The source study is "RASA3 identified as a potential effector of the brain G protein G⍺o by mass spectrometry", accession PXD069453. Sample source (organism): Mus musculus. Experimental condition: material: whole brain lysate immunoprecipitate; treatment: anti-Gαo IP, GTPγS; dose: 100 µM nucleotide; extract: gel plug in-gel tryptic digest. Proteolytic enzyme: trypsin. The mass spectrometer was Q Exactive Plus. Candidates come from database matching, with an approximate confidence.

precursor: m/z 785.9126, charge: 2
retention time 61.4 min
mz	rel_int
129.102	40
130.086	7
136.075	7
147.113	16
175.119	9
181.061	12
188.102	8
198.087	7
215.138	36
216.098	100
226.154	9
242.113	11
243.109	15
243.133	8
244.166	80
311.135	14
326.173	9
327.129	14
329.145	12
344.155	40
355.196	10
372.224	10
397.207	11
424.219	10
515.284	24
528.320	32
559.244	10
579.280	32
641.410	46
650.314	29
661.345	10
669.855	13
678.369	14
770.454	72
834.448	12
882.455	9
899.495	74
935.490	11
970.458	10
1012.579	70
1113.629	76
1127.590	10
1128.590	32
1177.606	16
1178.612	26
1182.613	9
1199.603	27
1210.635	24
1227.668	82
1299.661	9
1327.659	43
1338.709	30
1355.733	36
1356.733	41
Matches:
  SQQNTLEELRQPK (99%)
Modifications: none
Formula: C65H111N21O24
Monoisotopic mass: 1569.8111 Da
Backbone bonds with an ion: 11 of 12
Protein match: G protein-regulated inducer of neurite outgrowth 3 (Gprin3, Q8BWS5)
Position in protein: 577-589
Neutral mass: 1569.811 Da
Residues whose order the peaks leave open: S1-Q2
Ions assigned: y1+ 147.113 | y2+ 244.166 | y3+ 372.224 | y4+ 528.320 | y5+ 641.410 | y6+ 770.454 | y7+ 899.495 | y8+ 1012.579 | y9+ 1113.629 | y10+ 1227.668 | y11+ 1355.733 | y11++ 678.369 | b2+ 216.098 | b3+ 344.155 | b5+ 559.244 | b10+ 1199.603 | b11+ 1327.659 | y1-H2O+ 129.102 | y1-NH3+ 130.086 | y2-H2O+ 226.154 | y3-NH3+ 355.196 | y10-NH3+ 1210.635 | y11-NH3+ 1338.709 | y11-NH3++ 669.855 | b2-H2O+ 198.087 | b3-NH3+ 327.129 | a2+ 188.102 | a11+ 1299.661 | internal TL 215.138 | internal QN 243.109 | internal LE 243.133 | y11+ iso1 1356.733